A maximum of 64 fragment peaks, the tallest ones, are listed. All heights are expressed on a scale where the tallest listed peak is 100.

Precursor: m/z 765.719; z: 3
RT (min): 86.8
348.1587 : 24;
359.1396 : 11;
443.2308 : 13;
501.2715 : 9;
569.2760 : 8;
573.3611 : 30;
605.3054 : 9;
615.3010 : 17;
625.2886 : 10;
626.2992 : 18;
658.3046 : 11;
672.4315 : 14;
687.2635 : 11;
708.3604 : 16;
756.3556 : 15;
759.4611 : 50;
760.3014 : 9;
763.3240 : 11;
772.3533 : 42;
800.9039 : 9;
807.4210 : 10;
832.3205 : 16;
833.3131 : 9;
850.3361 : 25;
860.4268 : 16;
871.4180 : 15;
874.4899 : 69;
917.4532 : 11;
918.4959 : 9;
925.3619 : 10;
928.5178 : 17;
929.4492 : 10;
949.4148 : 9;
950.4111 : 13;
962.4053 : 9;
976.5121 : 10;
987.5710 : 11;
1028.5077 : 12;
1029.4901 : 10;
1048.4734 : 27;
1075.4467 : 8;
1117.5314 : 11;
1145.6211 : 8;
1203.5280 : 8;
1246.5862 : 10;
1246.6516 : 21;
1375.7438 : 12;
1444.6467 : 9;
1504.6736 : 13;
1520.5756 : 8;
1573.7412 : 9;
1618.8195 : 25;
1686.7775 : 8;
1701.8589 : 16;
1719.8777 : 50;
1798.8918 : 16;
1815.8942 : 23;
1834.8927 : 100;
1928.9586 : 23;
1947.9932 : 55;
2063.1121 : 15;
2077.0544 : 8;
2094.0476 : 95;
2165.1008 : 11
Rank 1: EAFLNTEDKGDSLDSVEALIK selected as M+1
Estimated confidence: 0.90
PTMs: none | Formula: C99H160N24O38 | Theoretical neutral mass: 2293.1325 Da | Share of listed intensity explained: 41% | Bonds covered: 12 of 20
Assignments:
348.1587 : 24 "b3";
359.1396 : 11 "unknown";
443.2308 : 13 "b4-H2O";
501.2715 : 9 "unknown";
569.2760 : 8 "unknown";
573.3611 : 30 "y5";
605.3054 : 9 "unknown";
615.3010 : 17 "unknown";
625.2886 : 10 "unknown";
626.2992 : 18 "unknown";
658.3046 : 11 "unknown";
672.4315 : 14 "y6";
687.2635 : 11 "unknown";
708.3604 : 16 "unknown";
756.3556 : 15 "unknown";
759.4611 : 50 "y7";
760.3014 : 9 "unknown";
763.3240 : 11 "unknown";
772.3533 : 42 "unknown";
800.9039 : 9 "y15-H2O++";
807.4210 : 10 "unknown";
832.3205 : 16 "unknown";
833.3131 : 9 "unknown";
850.3361 : 25 "unknown";
860.4268 : 16 "y16++";
871.4180 : 15 "unknown";
874.4899 : 69 "y8";
917.4532 : 11 "y17++";
918.4959 : 9 "unknown";
925.3619 : 10 "unknown";
928.5178 : 17 "unknown";
929.4492 : 10 "unknown";
949.4148 : 9 "unknown";
950.4111 : 13 "unknown";
962.4053 : 9 "unknown";
976.5121 : 10 "unknown";
987.5710 : 11 "y9";
1028.5077 : 12 "unknown";
1029.4901 : 10 "unknown";
1048.4734 : 27 "unknown";
1075.4467 : 8 "unknown";
1117.5314 : 11 "unknown";
1145.6211 : 8 "unknown";
1203.5280 : 8 "b11-NH3";
1246.5862 : 10 "unknown";
1246.6516 : 21 "y12";
1375.7438 : 12 "unknown";
1444.6467 : 9 "unknown";
1504.6736 : 13 "unknown";
1520.5756 : 8 "unknown";
1573.7412 : 9 "unknown";
1618.8195 : 25 "y15";
1686.7775 : 8 "unknown";
1701.8589 : 16 "y16-H2O";
1719.8777 : 50 "y16";
1798.8918 : 16 "unknown";
1815.8942 : 23 "y17-H2O";
1834.8927 : 100 "unknown";
1928.9586 : 23 "unknown";
1947.9932 : 55 "unknown";
2063.1121 : 15 "unknown";
2077.0544 : 8 "y19-NH3";
2094.0476 : 95 "y19";
2165.1008 : 11 "y20"

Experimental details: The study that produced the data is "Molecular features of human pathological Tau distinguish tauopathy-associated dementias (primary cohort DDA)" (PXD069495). Taxonomy: Homo sapiens. Experimental condition: material: cerebral cortex; clinical group: Alzheimer disease; extract: sarkosyl-insoluble fraction. Proteins were cut into peptides with trypsin. What were the spectra measured on? timsTOF Pro.